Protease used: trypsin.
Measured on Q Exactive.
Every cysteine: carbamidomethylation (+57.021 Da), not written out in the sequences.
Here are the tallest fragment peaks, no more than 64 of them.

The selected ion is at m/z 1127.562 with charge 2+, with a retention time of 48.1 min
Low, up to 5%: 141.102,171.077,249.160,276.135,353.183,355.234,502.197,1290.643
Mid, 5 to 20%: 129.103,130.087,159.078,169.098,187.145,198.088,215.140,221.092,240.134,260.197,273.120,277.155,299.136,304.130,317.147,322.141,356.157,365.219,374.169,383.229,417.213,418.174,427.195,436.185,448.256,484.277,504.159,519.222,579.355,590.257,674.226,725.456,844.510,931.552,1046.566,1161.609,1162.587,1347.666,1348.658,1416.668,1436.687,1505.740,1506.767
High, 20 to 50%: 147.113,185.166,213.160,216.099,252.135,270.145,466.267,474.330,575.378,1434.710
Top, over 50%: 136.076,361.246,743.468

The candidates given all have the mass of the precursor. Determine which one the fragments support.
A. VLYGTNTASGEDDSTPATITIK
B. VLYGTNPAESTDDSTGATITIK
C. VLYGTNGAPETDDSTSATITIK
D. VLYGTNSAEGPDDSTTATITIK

A, sequence VLYGTNTASGEDDSTPATITIK. The b and y ion matches total 15 for A, 6 for B, 6 for C and 6 for D.

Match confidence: high, 99%
Peak labels: y7 = 743.468; immonium Y = 136.076; y3 = 361.246; a2 = 185.166; b2 = 213.160; y14 = 1434.710; y1 = 147.113; int. TPA-H2O = 252.135; int. TN = 216.099; y5 = 575.378; int. TPA = 270.145; y4 = 474.330; int. PATIT = 484.277; y9 = 931.552; int. TI-CO = 187.145; y13 13C = 1348.658; y13 = 1347.666; int. YGT-H2O = 304.130; y2 = 260.197; int. PA = 169.098; int. YG = 221.092; y1-H2O = 129.103; y8 = 844.510; y15 = 1505.740; y11 = 1161.609; y1-NH3 = 130.087; int. TN-H2O = 198.088; y10 = 1046.566; int. YGT = 322.141; int. GTNT = 374.169; int. TNT-H2O = 299.136; int. PATI = 383.229; int. TI = 215.140; int. GT = 159.078; y7-H2O = 725.456; int. YGTN = 436.185; int. LY = 277.155; int. TNT = 317.147; int. GTN = 273.120; int. LY-CO = 249.160; y12 = 1290.643; int. PA-CO = 141.102